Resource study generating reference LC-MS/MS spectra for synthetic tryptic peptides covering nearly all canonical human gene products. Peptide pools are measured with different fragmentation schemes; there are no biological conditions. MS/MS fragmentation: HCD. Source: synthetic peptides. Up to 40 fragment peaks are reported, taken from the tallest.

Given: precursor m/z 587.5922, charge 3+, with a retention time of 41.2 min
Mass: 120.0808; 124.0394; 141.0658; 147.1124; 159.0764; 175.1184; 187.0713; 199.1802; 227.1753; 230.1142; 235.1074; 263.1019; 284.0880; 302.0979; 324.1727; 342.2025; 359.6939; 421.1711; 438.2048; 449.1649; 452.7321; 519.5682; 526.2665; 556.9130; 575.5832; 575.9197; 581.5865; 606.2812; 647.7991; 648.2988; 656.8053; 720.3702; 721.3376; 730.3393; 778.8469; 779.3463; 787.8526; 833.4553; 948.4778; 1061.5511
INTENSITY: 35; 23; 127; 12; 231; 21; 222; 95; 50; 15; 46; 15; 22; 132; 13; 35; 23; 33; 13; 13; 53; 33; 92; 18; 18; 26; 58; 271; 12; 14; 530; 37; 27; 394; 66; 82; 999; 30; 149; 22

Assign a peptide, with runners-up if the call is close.
  GEDFTC[+57.0215]FWAGC[+57.0215]VRR	99%

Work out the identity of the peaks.
120.0808 is immonium F, 159.0764 is a2, 175.1184 is y1, 187.0713 is b2, 235.1074 is internal DF-CO, 263.1019 is internal DF, 284.0880 is b3-H2O, 302.0979 is b3, 324.1727 is y5(2+), 359.6939 is y6(2+), 421.1711 is a4, 449.1649 is b4, 452.7321 is y7(2+), 526.2665 is y8(2+), 581.5865 is precursor-H2O(3+), 606.2812 is y9(2+), 647.7991 is y10-H2O(2+), 648.2988 is y10-H2O(2+) iso1, 656.8053 is y10(2+), 721.3376 is y11-H2O(2+), 730.3393 is y11(2+), 778.8469 is y12-H2O(2+), 779.3463 is y12-NH3(2+), 787.8526 is y12(2+)

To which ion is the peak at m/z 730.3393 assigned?
m/z 730.3393 is labelled y11(2+), which refers to the last 11 residues (FTCFWAGCVRR), charge 2+.

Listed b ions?
b2, b3 and b4.

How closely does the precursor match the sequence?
-0.6 ppm, based on a calculated m/z of 587.5926.